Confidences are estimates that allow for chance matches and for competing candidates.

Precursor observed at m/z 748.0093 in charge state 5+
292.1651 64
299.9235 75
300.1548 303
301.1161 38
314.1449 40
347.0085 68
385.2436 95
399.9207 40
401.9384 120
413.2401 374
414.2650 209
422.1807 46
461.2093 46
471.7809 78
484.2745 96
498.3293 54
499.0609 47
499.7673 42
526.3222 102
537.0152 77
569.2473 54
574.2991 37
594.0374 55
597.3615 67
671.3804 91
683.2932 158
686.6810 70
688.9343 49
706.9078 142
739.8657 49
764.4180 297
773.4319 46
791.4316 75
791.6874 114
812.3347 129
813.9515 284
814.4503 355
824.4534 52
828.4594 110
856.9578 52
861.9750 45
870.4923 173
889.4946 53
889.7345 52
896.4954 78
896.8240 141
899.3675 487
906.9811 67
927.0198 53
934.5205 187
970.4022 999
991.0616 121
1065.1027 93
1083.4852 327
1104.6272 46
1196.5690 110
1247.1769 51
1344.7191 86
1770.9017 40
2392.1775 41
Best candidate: LANQFAIYKPVTDFFLQLVDAGKVDDARALLQR - 0.90
Modifications: none
Calculated monoisotopic mass: 3735.0148 Da
Precursor mass error: -1.3 ppm
Intensity explained: 30%
Backbone bonds with an ion: 11 of 32
Source protein: Leucine-rich PPR motif-containing protein, mitochondrial (LRPPRC, P42704)
Precursor neutral mass: 3735.010 Da
Order not shown by the fragments: L1-F5, A6-K9, P10-F15, G22-D25, A27-R33
Identified fragments:
314.1449: int(ANQ)
414.2650: y7²⁺
471.7809: y8²⁺
574.2991: b5
671.3804: y12²⁺
706.9078: y13²⁺
764.4180: y14²⁺
813.9515: y15²⁺
814.4503: y15²⁺ isotope
861.9750: y16-NH3²⁺
870.4923: y16²⁺
896.4954: y24³⁺
896.8240: y24³⁺ isotope
934.5205: y17²⁺
991.0616: y18²⁺
Likely also present: GLELIASENFC[Carbamidomethyl]SR (2+, m/z 748.36): b3 300.1548, b4 413.2401, y3 422.1807, b5 526.3222, y4 569.2473, b6 597.3615, y5 683.2932, y6 812.3347, y7 899.3675, y8 970.4022, y9 1083.4852, y10 1196.5690

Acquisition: Species listed for the study: Homo sapiens and Mus musculus. The digest was prepared with trypsin. Acquired on Q Exactive.